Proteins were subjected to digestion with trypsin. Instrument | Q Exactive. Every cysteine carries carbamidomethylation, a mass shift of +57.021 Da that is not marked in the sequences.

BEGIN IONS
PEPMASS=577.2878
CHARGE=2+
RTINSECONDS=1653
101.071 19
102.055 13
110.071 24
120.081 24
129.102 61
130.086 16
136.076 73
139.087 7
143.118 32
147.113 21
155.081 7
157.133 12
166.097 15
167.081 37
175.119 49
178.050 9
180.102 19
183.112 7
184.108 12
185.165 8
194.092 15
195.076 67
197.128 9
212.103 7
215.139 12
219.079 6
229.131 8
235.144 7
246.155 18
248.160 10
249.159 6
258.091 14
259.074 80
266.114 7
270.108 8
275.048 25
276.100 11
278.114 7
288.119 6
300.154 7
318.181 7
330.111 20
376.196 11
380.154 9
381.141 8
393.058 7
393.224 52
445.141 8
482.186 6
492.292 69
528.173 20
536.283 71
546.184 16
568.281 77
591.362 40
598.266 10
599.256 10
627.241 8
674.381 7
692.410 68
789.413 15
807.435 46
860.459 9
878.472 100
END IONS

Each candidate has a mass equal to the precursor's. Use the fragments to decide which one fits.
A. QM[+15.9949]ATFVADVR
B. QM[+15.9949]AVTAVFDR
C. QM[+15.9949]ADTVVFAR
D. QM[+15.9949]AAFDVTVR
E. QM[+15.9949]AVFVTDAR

C; QM[+15.9949]ADTVVFAR. b and y ions matched: 4 for A, 5 for B, 9 for C, 4 for D and 5 for E.

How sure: 99%
Peak assignments: 878.472 [y8]; 259.074 [b2-NH3]; 568.281 [parent-H2O(2+)]; 492.292 [y4]; 692.410 [y6]; 393.224 [y3]; 175.119 [y1]; 807.435 [y7]; 591.362 [y5]; 120.081 [immonium F]; 330.111 [b3-NH3]; 101.071 [a1]; 246.155 [y2]; 546.184 [b5-NH3]; 258.091 [b2-H2O]; 376.196 [y3-NH3]; 276.100 [b2]; 860.459 [y8-H2O]; 270.108 [internal ADT-H2O]; 229.131 [y2-NH3]; 445.141 [b4-NH3]; 318.181 [internal VFA]; 212.103 [b2-CH4SO]; 219.079 [internal M[+15.9949]A]; 288.119 [internal ADT]